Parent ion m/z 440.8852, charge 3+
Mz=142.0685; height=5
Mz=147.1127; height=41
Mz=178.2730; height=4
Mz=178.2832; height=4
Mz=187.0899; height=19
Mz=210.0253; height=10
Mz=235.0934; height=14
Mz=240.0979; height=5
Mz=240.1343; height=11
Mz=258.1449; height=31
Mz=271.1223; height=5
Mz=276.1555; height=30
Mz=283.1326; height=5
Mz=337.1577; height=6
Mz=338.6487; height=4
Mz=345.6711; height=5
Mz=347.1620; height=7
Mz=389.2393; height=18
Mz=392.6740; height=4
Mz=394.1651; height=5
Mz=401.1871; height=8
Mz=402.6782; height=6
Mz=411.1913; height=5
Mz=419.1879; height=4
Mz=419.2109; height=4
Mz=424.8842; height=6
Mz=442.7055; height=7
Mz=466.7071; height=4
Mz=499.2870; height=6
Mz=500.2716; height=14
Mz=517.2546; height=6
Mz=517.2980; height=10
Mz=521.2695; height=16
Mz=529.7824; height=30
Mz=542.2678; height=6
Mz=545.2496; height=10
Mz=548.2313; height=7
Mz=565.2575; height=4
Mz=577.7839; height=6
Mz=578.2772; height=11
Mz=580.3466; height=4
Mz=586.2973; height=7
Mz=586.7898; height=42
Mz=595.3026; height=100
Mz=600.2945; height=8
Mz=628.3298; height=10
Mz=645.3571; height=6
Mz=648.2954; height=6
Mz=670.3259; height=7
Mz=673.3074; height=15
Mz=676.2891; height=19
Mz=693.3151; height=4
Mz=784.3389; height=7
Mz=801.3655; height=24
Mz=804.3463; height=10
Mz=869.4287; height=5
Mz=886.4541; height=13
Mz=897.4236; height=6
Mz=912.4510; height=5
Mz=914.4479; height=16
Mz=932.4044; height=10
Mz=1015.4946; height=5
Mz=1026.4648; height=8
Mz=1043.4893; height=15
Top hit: MMREQQQIEK (confidence 99%)
Modifications: none
Precursor mass error: +0.9 ppm
Fragment ions:
Mz=142.0685; height=5; id=none
Mz=147.1127; height=41; id=y1
Mz=178.2730; height=4; id=none
Mz=178.2832; height=4; id=none
Mz=187.0899; height=19; id=none
Mz=210.0253; height=10; id=none
Mz=235.0934; height=14; id=a2
Mz=240.0979; height=5; id=none
Mz=240.1343; height=11; id=none
Mz=258.1449; height=31; id=y2-H2O
Mz=271.1223; height=5; id=none
Mz=276.1555; height=30; id=y2
Mz=283.1326; height=5; id=none
Mz=337.1577; height=6; id=none
Mz=338.6487; height=4; id=b5++
Mz=345.6711; height=5; id=none
Mz=347.1620; height=7; id=none
Mz=389.2393; height=18; id=y3
Mz=392.6740; height=4; id=none
Mz=394.1651; height=5; id=b6-NH3++
Mz=401.1871; height=8; id=none
Mz=402.6782; height=6; id=b6++
Mz=411.1913; height=5; id=none
Mz=419.1879; height=4; id=b3
Mz=419.2109; height=4; id=none
Mz=424.8842; height=6; id=none
Mz=442.7055; height=7; id=none
Mz=466.7071; height=4; id=b7++
Mz=499.2870; height=6; id=y4-H2O
Mz=500.2716; height=14; id=y4-NH3
Mz=517.2546; height=6; id=none
Mz=517.2980; height=10; id=y4
Mz=521.2695; height=16; id=y8-NH3++
Mz=529.7824; height=30; id=y8++
Mz=542.2678; height=6; id=internal REQQ
Mz=545.2496; height=10; id=internal MREQ
Mz=548.2313; height=7; id=b4
Mz=565.2575; height=4; id=none
Mz=577.7839; height=6; id=none
Mz=578.2772; height=11; id=none
Mz=580.3466; height=4; id=none
Mz=586.2973; height=7; id=y9-H2O++
Mz=586.7898; height=42; id=y9-NH3++
Mz=595.3026; height=100; id=y9++
Mz=600.2945; height=8; id=none
Mz=628.3298; height=10; id=y5-NH3
Mz=645.3571; height=6; id=y5
Mz=648.2954; height=6; id=a5
Mz=670.3259; height=7; id=none
Mz=673.3074; height=15; id=none
Mz=676.2891; height=19; id=b5
Mz=693.3151; height=4; id=none
Mz=784.3389; height=7; id=none
Mz=801.3655; height=24; id=none
Mz=804.3463; height=10; id=b6
Mz=869.4287; height=5; id=none
Mz=886.4541; height=13; id=none
Mz=897.4236; height=6; id=none
Mz=912.4510; height=5; id=none
Mz=914.4479; height=16; id=none
Mz=932.4044; height=10; id=b7
Mz=1015.4946; height=5; id=none
Mz=1026.4648; height=8; id=none
Mz=1043.4893; height=15; id=none

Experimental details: The study's record names Homo sapiens and Mus musculus. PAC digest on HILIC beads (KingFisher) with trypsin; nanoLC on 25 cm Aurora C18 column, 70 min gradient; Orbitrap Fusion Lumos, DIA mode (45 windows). Enzyme: trypsin. Instrument used: Orbitrap Fusion Lumos. Fragmentation used: HCD.